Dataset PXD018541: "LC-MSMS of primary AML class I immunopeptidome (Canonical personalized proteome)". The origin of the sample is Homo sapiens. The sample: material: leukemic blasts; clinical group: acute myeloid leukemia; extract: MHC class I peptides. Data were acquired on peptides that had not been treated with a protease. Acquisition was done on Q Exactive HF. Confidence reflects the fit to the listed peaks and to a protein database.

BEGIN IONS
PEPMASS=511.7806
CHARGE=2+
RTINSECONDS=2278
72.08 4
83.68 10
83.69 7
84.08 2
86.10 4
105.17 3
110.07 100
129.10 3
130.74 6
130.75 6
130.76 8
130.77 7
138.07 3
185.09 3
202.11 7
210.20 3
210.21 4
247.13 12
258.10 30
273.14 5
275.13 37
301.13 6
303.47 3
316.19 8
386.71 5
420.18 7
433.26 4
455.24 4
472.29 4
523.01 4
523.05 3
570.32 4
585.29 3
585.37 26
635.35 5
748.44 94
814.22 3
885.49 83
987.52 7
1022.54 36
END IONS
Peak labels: 316.19 [y3+ +PSL] | 472.29 [y4+ +R] | 585.37 [y5+ +L] | 748.44 [y6+ +Y] | 885.49 [y7+ +H] | 275.13 [b2+ +HH] | 420.18 [b3-H2O+] | 247.13 [a2+] | 185.09 [int. PS] | 273.14 [int. HY-CO] | 301.13 [int. HY] | 433.26 [int. YLR] | 570.32 [int. HYLR] | 86.10 [imm(L/I)] | 110.07 [imm(H)]
Candidates, best first:
* HHYLRPSL - 99%
Elemental formula: C47H71N15O11
Theoretical neutral mass: 1021.5457 Da
Precursor mass error: +0.9 ppm
Bond coverage: 5 of 7
Protein: X-ray repair cross-complementing protein 6 (XRCC6, P12956)
Neutral mass: 1021.547 Da
Stretches of unproven order: P6-L8